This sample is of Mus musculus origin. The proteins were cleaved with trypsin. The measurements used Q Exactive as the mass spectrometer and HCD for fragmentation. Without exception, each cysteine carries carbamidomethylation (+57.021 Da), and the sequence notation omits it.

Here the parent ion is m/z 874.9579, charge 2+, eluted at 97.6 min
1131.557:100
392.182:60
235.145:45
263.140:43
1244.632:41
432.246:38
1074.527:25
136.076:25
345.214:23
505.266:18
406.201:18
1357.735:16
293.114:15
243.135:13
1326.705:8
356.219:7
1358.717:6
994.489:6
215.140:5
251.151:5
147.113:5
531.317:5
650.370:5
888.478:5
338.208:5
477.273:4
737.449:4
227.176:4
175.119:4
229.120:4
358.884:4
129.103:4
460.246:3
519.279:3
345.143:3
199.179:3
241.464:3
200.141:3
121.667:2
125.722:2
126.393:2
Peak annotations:
147.113 y1 +K
345.214 y3 +PT
432.246 y4 +S
531.317 y5 +V
888.478 y8 +EDI
1074.527 y10 +GE
1131.557 y11 +G
1244.632 y12 +L
1357.735 y13 +L
263.140 b2 +VY
392.182 b3 +E
505.266 b4 +L
129.103 y1-H2O
235.145 a2
477.273 a4
199.179 int(LL-CO)
215.140 int(EL-CO)
227.176 int(LL)
229.120 int(DI)
243.135 int(EL)
293.114 int(YE)
338.208 int(ELL-H2O)
356.219 int(ELL)
406.201 int(YEL)
519.279 int(YELL)
136.076 imm(Y)
First choice: VYELLGGEEDIVSPTK
Estimated confidence: confident, 99%
Modified residues: none
Elemental formula: C78H125N17O28
Theoretical neutral mass: 1747.8880 Da
Mass error: +7.6 ppm
Species: Mus musculus